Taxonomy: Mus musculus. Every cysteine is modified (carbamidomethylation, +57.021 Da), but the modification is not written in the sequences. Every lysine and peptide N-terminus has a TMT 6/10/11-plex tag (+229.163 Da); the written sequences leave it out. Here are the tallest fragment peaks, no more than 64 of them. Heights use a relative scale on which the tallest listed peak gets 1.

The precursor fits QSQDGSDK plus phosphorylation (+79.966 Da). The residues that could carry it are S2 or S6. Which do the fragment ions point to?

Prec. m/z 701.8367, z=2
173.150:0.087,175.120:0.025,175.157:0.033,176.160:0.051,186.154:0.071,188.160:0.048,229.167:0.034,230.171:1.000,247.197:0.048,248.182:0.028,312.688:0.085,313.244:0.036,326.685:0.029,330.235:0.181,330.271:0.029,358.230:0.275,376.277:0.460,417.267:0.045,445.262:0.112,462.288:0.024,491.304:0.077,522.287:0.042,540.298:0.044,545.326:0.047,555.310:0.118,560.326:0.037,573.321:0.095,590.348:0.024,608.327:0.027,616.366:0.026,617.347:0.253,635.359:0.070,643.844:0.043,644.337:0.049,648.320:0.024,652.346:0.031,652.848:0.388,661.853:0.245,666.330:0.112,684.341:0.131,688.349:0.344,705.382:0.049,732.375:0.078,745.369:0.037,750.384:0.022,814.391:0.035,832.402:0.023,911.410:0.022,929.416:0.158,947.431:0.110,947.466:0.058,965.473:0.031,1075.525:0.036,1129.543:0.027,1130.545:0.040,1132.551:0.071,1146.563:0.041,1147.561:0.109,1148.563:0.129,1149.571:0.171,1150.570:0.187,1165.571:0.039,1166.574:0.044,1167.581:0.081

It sits on S6: QSQDGS(ph)DK. The signal assigned to b2 at 445.262, b3 at 573.321 and b4 at 688.349 is compatible with S6 and not with S2.

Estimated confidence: 99%
Identified fragments: 230.171 is cleaved tag, 330.235 is a1, 358.230 is b1, 376.277 is y1, 417.267 is a2, 445.262 is b2, 491.304 is y2, 545.326 is a3, 555.310 is b3-H2O, 560.326 is y3-H3PO4, 573.321 is b3, 617.347 is y4-H3PO4, 652.848 is precursor-H3PO4²⁺, 688.349 is b4, 732.375 is y5-H3PO4, 745.369 is b5, 814.391 is b6-H3PO4, 929.416 is b7-H3PO4, 947.466 is y7-H3PO4